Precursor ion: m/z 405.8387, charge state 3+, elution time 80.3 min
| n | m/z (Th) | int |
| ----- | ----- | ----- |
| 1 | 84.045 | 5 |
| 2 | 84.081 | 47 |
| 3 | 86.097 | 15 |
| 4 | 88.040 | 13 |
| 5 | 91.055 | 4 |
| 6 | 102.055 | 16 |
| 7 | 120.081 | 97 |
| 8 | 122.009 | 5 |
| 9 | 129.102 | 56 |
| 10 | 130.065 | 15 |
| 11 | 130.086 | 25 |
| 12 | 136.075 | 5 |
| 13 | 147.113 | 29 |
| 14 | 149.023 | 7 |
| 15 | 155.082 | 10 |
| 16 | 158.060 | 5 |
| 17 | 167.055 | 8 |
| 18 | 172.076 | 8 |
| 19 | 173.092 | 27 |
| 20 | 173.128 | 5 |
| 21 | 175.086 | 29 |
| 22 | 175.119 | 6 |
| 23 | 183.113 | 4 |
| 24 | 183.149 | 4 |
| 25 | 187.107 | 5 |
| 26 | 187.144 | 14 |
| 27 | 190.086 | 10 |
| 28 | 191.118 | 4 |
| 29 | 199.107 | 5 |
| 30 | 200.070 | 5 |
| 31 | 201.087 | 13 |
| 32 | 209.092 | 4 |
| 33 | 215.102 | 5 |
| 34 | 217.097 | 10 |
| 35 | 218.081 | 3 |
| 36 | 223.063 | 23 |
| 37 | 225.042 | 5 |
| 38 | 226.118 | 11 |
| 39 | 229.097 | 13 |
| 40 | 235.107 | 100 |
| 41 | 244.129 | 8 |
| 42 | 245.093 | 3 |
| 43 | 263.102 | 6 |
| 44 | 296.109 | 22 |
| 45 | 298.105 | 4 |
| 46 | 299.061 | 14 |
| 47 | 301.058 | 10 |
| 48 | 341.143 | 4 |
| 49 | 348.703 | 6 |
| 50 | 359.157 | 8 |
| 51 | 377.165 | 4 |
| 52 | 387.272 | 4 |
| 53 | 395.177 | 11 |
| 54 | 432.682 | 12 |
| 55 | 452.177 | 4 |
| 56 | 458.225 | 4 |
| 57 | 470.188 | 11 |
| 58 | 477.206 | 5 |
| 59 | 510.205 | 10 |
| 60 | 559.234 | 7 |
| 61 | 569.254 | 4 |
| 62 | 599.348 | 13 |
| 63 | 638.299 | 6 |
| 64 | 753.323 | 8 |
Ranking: {"DFAEDKDVC[Methylthio]K": 0.99}
Calculated monoisotopic mass: 1214.4948 Da
Mass error: -0.4 ppm
Explained intensity: 63%
Protein: Albumin (ALB, P02769)
Protein positions: 331-340
Organism: Bos taurus
Neutral mass: 1214.494 Da
Termini: one end was not made by the enzyme
Order taken from the database: D1-F2, A3-E4
Fragment annotation:
a2 235.11
immonium F 120.08
y1-H2O 129.10
immonium K-NH3 84.08
y1 147.11
internal AE-CO 173.09
y1-NH3 130.09
y2 296.11
immonium E 102.06
a1 88.04
internal AE 201.09
y7-H2O++ 432.68
y3 395.18
y4 510.21
internal DK 244.13
internal DKD 359.16
y6 753.32
b2 263.10
y5 638.30
immonium E-H2O 84.05
internal DV-CO 187.11
y8++ 477.21
internal DV 215.10
y6++ 377.17
internal DKDV 458.23
b2-H2O 245.09

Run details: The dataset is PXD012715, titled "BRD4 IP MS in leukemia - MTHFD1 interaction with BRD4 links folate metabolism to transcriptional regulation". The sample material stems from Homo sapiens. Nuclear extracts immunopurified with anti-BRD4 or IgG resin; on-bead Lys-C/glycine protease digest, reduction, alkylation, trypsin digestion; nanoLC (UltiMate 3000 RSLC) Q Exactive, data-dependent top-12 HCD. Recorded for this sample: material: nuclear extract of leukemia cells; treatment: anti-BRD4 pull-down; extract: BRD4 immunopurification, on-bead digest. Enzymatic digestion was performed using trypsin. Instrument: Q Exactive (fragmentation by HCD).